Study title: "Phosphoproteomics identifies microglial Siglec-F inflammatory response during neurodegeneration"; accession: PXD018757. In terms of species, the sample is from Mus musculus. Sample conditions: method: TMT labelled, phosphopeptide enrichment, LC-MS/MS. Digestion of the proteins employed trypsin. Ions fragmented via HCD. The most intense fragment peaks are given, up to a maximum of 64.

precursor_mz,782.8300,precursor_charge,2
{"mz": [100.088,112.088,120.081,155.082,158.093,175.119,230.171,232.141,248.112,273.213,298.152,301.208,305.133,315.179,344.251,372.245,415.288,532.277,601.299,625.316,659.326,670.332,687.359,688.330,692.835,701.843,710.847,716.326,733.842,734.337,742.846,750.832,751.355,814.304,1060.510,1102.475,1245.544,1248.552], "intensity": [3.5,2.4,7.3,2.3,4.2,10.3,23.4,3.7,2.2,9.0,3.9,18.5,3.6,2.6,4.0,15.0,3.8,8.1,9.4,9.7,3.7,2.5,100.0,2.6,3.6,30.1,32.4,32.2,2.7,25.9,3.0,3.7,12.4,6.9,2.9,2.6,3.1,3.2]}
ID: (+229.16)-AAC(+57.02)S(+79.97)DPGAFM(+15.99)GR
ID confidence: very high, 99%
Next best: none in contention
Chemical formula: C58[13C]4H99N17[15N]O23PS2
Monoisotopic mass: 1563.6414 Da
Precursor error: +2.6 ppm
Bond coverage: 6 of 11
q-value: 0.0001
From protein: Proto-oncogene FRAT1 (Frat1, P70339)
Location: 249-260
Species: Mus musculus
Precursor neutral mass: 1563.645 Da
Residues whose order the peaks leave open: S4-D5, P6-M10
Fragment matches:
112.09,R-NH3 immonium
120.08,F immonium
155.08,internal-PG
158.09,y1-NH3
175.12,y1
230.17,tag ion
232.14,y2
273.21,a1
301.21,b1
315.18,y3-CH4SO
344.25,a2
372.25,b2
532.28,b3
601.30,b4-H3PO4
687.36,y7-CH4SO
716.33,b5-H3PO4
733.84,precursor-H3PO4(2+)
734.34,y7-NH3
750.83,precursor-CH4SO(2+)
751.36,y7
814.30,b5